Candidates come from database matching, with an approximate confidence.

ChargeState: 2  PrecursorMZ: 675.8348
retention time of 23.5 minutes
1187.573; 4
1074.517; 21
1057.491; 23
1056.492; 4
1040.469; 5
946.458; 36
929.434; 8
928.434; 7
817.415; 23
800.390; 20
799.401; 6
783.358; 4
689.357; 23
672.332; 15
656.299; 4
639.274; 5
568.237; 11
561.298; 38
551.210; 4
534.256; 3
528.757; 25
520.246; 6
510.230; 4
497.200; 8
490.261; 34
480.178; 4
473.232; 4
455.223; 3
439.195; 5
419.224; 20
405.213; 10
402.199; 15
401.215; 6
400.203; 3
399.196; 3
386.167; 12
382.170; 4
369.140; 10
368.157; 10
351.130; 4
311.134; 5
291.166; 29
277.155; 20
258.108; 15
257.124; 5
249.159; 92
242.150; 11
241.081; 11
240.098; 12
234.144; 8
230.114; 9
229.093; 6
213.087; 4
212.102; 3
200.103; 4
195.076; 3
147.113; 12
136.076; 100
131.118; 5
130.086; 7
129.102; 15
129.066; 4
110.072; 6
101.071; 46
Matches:
* YLQEQQAAQGSK | very high
Modified residues: none | Calculated mass: 1349.6575 Da | Precursor mass error: -1.8 ppm | Explained intensity: 84% | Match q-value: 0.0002 | Residues whose order the peaks leave open: Y1-L2
Fragment matches: imm(Q) 101.071; y1-H2O 129.102; y1-NH3 130.086; imm(Y) 136.076; y1 147.113; internal QA 200.103; internal QE-CO 230.114; y2 234.144; internal QE-H2O 240.098; internal LQ 242.150; a2 249.159; internal QQ 257.124; internal QE 258.108; b2 277.155; y3 291.166; internal QEQ-H2O 368.157; internal QEQ 386.167; internal QQAA 399.196; y8-H2O++ 400.203; y4-H2O 401.215; y4-NH3 402.199; b3 405.213; y4 419.224; y5-NH3 473.232; y5 490.261; y10-H2O++ 528.757; b4 534.256; y6 561.298; y7-NH3 672.332; y7 689.357; y8-H2O 799.401; y8-NH3 800.390; y8 817.415; y9-NH3 929.434; y9 946.458; y10-NH3 1057.491; y10 1074.517

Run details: Sample species: Drosophila melanogaster. Enzyme: trypsin. For these measurements the instrument was Q Exactive and fragmentation was done by HCD.